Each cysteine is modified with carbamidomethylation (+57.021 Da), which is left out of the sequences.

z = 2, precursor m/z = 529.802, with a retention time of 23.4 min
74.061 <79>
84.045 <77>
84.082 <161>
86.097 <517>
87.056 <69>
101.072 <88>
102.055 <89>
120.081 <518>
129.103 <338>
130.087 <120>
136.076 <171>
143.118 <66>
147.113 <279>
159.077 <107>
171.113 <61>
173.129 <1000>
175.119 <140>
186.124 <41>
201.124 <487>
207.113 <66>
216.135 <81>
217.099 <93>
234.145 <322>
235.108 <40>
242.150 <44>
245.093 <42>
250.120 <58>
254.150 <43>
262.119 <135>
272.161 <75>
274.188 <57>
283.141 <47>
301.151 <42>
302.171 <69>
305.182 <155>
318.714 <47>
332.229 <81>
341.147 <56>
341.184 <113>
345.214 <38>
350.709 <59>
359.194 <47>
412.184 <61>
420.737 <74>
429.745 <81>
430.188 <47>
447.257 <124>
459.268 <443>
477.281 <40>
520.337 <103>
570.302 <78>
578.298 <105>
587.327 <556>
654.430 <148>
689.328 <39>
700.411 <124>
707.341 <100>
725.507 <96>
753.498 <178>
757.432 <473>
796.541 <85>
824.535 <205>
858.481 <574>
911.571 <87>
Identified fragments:
| m/z | ion |
|---|---|
| 173.13 | a2 |
| 858.48 | y8 |
| 587.33 | y5 |
| 86.10 | imm(L/I) |
| 201.12 | b2 |
| 757.43 | y7 |
| 459.27 | y4 |
| 175.12 | y1 |
| 700.41 | y6 |
| 341.18 | b4-H2O |
| 159.08 | TG internal |
| 101.07 | imm(Q) |
| 429.75 | y8++ |
| 74.06 | imm(T) |
| 570.30 | y5-NH3 |
| 84.05 | imm(Q-NH3) |
| 272.16 | LTG internal |
| 420.74 | y8-H2O++ |
| 302.17 | b3 |
| 143.12 | GL-CO internal |
| 171.11 | GL internal |
| 350.71 | y6++ |
| 274.19 | y2 |
| 359.19 | b4 |
| 242.15 | LQ internal |
| 254.15 | LTG-H2O internal |
| 477.28 | y9-H2O++ |
Sequence: SLTGLQGQVR
Assignment confidence: 99%
Competing matches: none in contention
Theoretical neutral mass: 1057.5880 Da | Intensity explained: 56% | Backbone bonds with an ion: 7 of 9 | Protein match: Cell division protein DedD (dedD, A0A6L9JSI5) | Residues: 214-223 | Organism: Photorhabdus laumondii | Neutral mass: 1057.589 Da | Residues whose order the peaks leave open: S1-L2, G7-Q8
Further peaks fit a co-eluting peptide: RILITGVASK, charge 2, m/z 529.34; its peaks: y1 147.11, y2 234.15, y3 305.18, b6 654.43, b7 753.50, b8 824.54, b9 911.57

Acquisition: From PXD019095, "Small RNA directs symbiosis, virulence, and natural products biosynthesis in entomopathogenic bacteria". The analysed material came from Photorhabdus laumondii. The peptides result from digestion with trypsin. Data were collected on Q Exactive.